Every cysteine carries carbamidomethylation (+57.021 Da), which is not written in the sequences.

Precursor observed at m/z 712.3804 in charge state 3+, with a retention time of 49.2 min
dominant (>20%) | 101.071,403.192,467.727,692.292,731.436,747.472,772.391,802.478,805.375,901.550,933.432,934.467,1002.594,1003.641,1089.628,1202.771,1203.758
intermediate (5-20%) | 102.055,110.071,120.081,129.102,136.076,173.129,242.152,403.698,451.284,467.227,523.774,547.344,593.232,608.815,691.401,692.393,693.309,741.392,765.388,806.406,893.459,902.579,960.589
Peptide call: KM(ox)DDSVLQLSTVASELVRK - 99%
Mods: oxidation on M2
Chemical formula: C90H159N25O32S
Mass error: -5.1 ppm
Protein's organism: Homo sapiens
Neutral mass: 2134.119 Da
Residues whose order the peaks leave open: K1-S5, S14-K19
Explained peaks: {"731.436": "y6", "802.478": "y7", "901.550": "y8", "451.284": "y8^2", "1002.594": "y9", "1089.628": "y10", "593.232": "b5", "692.292": "b6", "805.375": "b7", "403.192": "b7^2", "933.432": "b8", "467.227": "b8^2", "129.102": "y1-H2O", "242.152": "int(LQ)", "101.071": "imm. Q", "102.055": "imm. E"}

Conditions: Sample from Homo sapiens. Protease used: trypsin. MS/MS fragmentation: HCD.